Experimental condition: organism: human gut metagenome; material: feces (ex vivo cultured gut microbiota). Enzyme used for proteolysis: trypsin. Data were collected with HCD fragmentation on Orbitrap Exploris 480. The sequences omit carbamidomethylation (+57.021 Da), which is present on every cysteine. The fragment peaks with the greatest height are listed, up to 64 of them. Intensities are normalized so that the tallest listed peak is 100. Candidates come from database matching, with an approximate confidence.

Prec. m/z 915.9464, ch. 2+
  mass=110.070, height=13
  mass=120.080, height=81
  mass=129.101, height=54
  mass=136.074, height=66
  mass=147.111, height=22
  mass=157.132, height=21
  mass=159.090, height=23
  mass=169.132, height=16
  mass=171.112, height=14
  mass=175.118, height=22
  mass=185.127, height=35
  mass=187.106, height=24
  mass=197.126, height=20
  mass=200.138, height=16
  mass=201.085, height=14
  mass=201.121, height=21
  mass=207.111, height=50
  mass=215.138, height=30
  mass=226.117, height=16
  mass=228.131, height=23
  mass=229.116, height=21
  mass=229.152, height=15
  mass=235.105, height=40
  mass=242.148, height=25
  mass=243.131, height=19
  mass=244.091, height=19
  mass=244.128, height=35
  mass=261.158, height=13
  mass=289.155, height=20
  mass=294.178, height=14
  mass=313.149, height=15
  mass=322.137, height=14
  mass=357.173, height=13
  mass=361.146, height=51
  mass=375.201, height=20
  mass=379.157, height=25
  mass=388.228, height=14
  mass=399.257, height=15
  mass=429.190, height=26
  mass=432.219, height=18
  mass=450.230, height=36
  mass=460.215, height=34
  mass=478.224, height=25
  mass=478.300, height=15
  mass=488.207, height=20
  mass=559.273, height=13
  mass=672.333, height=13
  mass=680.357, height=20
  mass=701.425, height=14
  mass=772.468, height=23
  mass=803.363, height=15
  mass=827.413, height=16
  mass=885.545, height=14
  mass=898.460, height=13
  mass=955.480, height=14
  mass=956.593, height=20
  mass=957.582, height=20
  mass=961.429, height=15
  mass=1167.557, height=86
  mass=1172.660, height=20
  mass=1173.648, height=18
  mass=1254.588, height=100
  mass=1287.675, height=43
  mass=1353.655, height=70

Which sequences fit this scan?
SFSGVVSPDQFSDLAFK
Confidence: 99%

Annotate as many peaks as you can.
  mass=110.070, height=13 ?
  mass=120.080, height=81 imm F
  mass=129.101, height=54 y1-H2O
  mass=136.074, height=66 ?
  mass=147.111, height=22 y1
  mass=157.132, height=21 ?
  mass=159.090, height=23 ?
  mass=169.132, height=16 ?
  mass=171.112, height=14 ?
  mass=175.118, height=22 ?
  mass=185.127, height=35 ?
  mass=187.106, height=24 ?
  mass=197.126, height=20 ?
  mass=200.138, height=16 ?
  mass=201.085, height=14 ?
  mass=201.121, height=21 ?
  mass=207.111, height=50 a2
  mass=215.138, height=30 ?
  mass=226.117, height=16 int. SGV-H2O
  mass=228.131, height=23 ?
  mass=229.116, height=21 ?
  mass=229.152, height=15 ?
  mass=235.105, height=40 b2
  mass=242.148, height=25 ?
  mass=243.131, height=19 ?
  mass=244.091, height=19 ?
  mass=244.128, height=35 int. SGV
  mass=261.158, height=13 ?
  mass=289.155, height=20 ?
  mass=294.178, height=14 y2
  mass=313.149, height=15 ?
  mass=322.137, height=14 b3
  mass=357.173, height=13 ?
  mass=361.146, height=51 b4-H2O
  mass=375.201, height=20 ?
  mass=379.157, height=25 b4
  mass=388.228, height=14 ?
  mass=399.257, height=15 ?
  mass=429.190, height=26 ?
  mass=432.219, height=18 ?
  mass=450.230, height=36 a5
  mass=460.215, height=34 b5-H2O
  mass=478.224, height=25 b5
  mass=478.300, height=15 y4
  mass=488.207, height=20 int. PDQF
  mass=559.273, height=13 ?
  mass=672.333, height=13 ?
  mass=680.357, height=20 y6
  mass=701.425, height=14 ?
  mass=772.468, height=23 ?
  mass=803.363, height=15 ?
  mass=827.413, height=16 ?
  mass=885.545, height=14 ?
  mass=898.460, height=13 ?
  mass=955.480, height=14 y8
  mass=956.593, height=20 ?
  mass=957.582, height=20 ?
  mass=961.429, height=15 ?
  mass=1167.557, height=86 y10
  mass=1172.660, height=20 ?
  mass=1173.648, height=18 ?
  mass=1254.588, height=100 y11
  mass=1287.675, height=43 ?
  mass=1353.655, height=70 y12

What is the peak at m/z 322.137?
Ion: b3. m/z: 322.137. Corresponds to the first 3 residues (SFS), charge 1+.

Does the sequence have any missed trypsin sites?
Missed cleavages: none.

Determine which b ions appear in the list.
b2, b3, b4 and b5.

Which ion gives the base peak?
m/z: 1254.588 | Ion: y11 | Description: the last 11 residues (SPDQFSDLAFK), charge 1+